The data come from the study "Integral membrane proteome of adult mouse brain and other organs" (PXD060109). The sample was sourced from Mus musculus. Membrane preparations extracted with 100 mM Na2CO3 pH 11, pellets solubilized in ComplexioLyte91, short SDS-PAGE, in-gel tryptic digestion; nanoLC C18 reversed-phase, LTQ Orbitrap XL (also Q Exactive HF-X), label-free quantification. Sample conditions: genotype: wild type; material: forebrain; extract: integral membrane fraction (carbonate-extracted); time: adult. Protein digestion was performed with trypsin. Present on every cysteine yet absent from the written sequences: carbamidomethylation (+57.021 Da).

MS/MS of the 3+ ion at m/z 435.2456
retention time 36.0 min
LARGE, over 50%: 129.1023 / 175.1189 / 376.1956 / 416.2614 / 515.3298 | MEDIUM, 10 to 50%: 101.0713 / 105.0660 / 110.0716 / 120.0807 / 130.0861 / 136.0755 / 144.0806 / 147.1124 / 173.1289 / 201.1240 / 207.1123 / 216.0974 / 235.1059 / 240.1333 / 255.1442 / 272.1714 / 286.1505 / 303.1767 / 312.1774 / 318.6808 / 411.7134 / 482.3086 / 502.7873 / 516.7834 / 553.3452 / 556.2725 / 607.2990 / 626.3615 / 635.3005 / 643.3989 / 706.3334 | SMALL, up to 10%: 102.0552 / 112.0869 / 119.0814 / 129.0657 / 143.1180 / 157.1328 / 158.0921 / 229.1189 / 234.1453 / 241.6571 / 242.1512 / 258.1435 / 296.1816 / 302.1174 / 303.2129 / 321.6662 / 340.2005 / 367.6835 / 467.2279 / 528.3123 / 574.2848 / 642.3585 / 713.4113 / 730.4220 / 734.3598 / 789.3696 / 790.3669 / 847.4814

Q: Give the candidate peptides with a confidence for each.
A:
#1 RRPPEDAPLPR: 99%

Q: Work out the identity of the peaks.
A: imm. E at 102.0552, imm. R-NH3 at 112.0869, y1-NH3 at 158.0921, y1 at 175.1189, y4²⁺ at 241.6571, y2-NH3 at 255.1442, y2 at 272.1714, b2-NH3 at 296.1816, b5²⁺ at 318.6808, b6-NH3²⁺ at 367.6835, b6²⁺ at 376.1956, b7²⁺ at 411.7134, y4 at 482.3086, b9²⁺ at 516.7834, y5 at 553.3452, b6-NH3 at 734.3598

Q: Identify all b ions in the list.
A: b5, b6, b7 and b9.